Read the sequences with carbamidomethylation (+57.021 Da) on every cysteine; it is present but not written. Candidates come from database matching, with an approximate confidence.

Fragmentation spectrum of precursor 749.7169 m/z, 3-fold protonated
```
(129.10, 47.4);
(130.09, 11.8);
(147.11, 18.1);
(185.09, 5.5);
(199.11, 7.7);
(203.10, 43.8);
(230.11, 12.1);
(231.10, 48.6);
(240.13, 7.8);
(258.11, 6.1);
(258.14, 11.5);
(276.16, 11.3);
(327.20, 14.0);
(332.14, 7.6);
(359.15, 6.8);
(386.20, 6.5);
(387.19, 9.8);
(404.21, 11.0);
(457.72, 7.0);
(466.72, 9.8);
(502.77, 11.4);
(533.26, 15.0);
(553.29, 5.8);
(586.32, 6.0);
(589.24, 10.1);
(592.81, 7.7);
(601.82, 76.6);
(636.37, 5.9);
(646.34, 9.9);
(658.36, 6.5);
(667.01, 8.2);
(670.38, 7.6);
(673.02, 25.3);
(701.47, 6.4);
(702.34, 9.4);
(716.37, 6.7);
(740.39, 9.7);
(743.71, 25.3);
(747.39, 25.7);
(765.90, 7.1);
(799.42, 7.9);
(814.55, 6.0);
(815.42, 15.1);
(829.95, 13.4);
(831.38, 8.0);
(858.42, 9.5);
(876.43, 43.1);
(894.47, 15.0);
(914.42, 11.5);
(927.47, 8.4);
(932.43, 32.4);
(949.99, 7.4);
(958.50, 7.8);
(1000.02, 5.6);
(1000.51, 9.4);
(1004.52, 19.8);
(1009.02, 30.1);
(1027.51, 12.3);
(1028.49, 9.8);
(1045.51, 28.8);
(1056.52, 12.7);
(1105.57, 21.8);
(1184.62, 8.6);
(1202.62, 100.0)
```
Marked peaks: 129.10 (y(1)-H2O), 130.09 (y(1)-NH3), 147.11 (y(1)), 199.11 (PT internal), 203.10 (a(2)), 230.11 (TQ internal), 231.10 (b(2)), 258.11 (QE internal), 258.14 (y(2)-H2O), 276.16 (y(2)), 327.20 (PTK internal), 332.14 (b(3)), 359.15 (ETQ internal), 386.20 (y(3)-H2O), 387.19 (y(3)-NH3), 404.21 (y(3)), 457.72 (b(8)-H2O 2+), 466.72 (b(8) 2+), 502.77 (y(8) 2+), 533.26 (y(4)), 553.29 (y(9) 2+), 589.24 (b(5)), 592.81 (y(10)-H2O 2+), 601.82 (y(10) 2+), 646.34 (y(5)), 658.36 (y(11) 2+), 670.38 (PTKETI internal), 673.02 (y(17) 3+), 743.71 (prec-H2O 3+), 747.39 (y(6)), 765.90 (y(13) 2+), 829.95 (y(14) 2+), 831.38 (b(7)), 858.42 (y(7)-H2O), 876.43 (y(7)), 894.47 (y(15) 2+), 914.42 (b(8)-H2O), 932.43 (b(8)), 949.99 (y(16)-NH3 2+), 958.50 (y(16) 2+), 1000.02 (y(17)-H2O 2+), 1000.51 (y(17)-NH3 2+), 1004.52 (y(8)), 1009.02 (y(17) 2+), 1027.51 (b(9)-H2O), 1028.49 (b(9)-NH3), 1045.51 (b(9)), 1105.57 (y(9)), 1184.62 (y(10)-H2O), 1202.62 (y(10))
Top hit: TETQEKNTLPTKETIEQEK
P(correct): 0.99
Elemental formula: C94H159N25O38; Calculated monoisotopic mass: 2246.1278 Da; Share of listed intensity explained: 89%; Cleavages seen: 17 of 18; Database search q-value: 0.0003; From protein: Thymosin beta-10 (TMSB10, P63313); Position in protein: 21-39; Organism: Homo sapiens; Precursor neutral mass: 2246.129 Da; Residues whose order the peaks leave open: T1-E2

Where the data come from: The sample was taken from Homo sapiens. Experimental condition: material: right atrium biopsy; clinical group: mitral valve regurgitation; fraction: 10. The proteins had been digested by trypsin. MS2 spectra: HCD, acquired on Q Exactive.